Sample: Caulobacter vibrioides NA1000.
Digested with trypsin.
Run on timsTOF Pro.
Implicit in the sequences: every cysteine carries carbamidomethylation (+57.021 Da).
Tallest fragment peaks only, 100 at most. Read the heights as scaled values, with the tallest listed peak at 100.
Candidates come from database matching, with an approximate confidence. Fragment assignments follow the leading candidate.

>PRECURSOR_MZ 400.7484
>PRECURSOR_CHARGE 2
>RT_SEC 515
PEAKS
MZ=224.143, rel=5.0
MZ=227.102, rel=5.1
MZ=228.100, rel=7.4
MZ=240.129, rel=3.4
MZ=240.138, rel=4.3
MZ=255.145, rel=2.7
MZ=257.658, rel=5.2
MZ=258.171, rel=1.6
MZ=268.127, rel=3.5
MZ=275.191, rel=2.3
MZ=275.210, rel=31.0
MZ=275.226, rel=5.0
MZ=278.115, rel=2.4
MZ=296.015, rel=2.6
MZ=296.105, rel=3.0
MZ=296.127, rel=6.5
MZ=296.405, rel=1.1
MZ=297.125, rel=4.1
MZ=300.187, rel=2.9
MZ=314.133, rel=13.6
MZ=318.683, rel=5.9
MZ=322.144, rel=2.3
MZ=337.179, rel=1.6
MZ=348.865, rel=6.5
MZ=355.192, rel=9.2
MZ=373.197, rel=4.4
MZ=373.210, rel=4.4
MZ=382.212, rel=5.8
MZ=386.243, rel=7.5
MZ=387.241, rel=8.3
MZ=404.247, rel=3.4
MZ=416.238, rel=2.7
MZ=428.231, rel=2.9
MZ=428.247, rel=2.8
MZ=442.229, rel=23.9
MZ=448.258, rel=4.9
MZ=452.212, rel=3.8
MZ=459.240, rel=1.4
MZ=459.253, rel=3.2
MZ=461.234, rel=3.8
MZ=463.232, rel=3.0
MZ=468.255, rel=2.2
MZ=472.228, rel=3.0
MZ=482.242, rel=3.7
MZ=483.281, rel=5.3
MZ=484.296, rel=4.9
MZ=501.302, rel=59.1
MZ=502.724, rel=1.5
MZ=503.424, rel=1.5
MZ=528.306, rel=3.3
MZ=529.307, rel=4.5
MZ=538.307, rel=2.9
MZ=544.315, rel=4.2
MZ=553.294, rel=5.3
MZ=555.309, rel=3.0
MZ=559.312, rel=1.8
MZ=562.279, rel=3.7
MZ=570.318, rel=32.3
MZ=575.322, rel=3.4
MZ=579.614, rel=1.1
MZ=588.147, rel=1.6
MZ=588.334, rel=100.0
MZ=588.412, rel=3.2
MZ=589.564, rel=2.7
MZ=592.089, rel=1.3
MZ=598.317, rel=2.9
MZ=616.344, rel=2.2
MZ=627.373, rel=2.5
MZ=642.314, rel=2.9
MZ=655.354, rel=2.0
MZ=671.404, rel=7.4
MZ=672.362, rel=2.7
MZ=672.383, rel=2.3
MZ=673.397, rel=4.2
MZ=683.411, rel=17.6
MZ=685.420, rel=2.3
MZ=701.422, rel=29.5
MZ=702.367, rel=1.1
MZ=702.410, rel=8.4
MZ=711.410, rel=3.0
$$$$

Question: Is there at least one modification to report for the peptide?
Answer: None to report.

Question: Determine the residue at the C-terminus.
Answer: K, lysine.

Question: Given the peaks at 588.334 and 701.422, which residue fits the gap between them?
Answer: That is a gap of 113.088, so it matches leucine or isoleucine (L/I) (residue mass 113.084).

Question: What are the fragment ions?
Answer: 275.21 y(2) +KK | 404.25 y(3) +E | 501.30 y(4) +P | 588.33 y(5) +S | 701.42 y(6) +L | 300.19 b(3) +VLS | 386.24 y(3)-H2O | 570.32 y(5)-H2O | 683.41 y(6)-H2O | 227.10 internal PE | 314.13 internal SPE | 442.23 internal SPEK

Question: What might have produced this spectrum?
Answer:
* VLSPEKK [0.99]

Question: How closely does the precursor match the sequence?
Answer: Computed m/z 400.7475, giving +2.4 ppm error.

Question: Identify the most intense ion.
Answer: The signal at m/z 588.334 corresponds to y(5), namely the last 5 residues (SPEKK), charge 1+.

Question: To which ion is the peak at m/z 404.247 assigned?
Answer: The annotation at m/z 404.247 is y(3), which stands for the last 3 residues (EKK), charge 1+.

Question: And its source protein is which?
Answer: Quinolinate synthase (nadA, B8H2F3), residues 111 to 117.